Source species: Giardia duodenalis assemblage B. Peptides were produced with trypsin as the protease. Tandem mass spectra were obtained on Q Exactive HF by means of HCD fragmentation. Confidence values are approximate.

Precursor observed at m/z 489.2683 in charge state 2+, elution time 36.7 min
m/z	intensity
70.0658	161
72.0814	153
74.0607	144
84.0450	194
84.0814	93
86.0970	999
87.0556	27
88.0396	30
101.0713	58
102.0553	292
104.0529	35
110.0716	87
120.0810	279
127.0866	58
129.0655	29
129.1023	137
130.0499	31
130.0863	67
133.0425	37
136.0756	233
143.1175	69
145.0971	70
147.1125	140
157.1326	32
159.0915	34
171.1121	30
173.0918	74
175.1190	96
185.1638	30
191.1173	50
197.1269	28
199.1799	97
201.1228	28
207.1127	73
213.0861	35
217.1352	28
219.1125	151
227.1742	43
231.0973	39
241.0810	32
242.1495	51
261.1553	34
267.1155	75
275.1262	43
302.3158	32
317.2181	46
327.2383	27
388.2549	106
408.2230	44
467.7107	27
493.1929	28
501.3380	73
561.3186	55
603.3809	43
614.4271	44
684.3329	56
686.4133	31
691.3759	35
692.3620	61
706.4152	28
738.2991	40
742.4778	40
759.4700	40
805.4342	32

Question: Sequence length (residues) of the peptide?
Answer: It contains 9 residues.

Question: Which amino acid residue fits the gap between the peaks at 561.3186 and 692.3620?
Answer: Delta = 131.0434; match: methionine (M) (residue mass 131.0405).

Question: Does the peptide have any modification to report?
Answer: No.

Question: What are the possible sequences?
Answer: TALMMAALR
Estimated confidence: 99%

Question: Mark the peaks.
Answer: 175.1190 y1; 561.3186 y5; 692.3620 y6; 805.4342 y7; 173.0918 b2; 74.0607 a1; 145.0971 a2; 86.0970 L/I immonium; 104.0529 M immonium

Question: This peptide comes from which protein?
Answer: Kinase/ NEK / Serine/threonine protein kinase (QR46_1489, A0A132NWS6), residues 929 to 937; number of other genes with the same peptide: 1.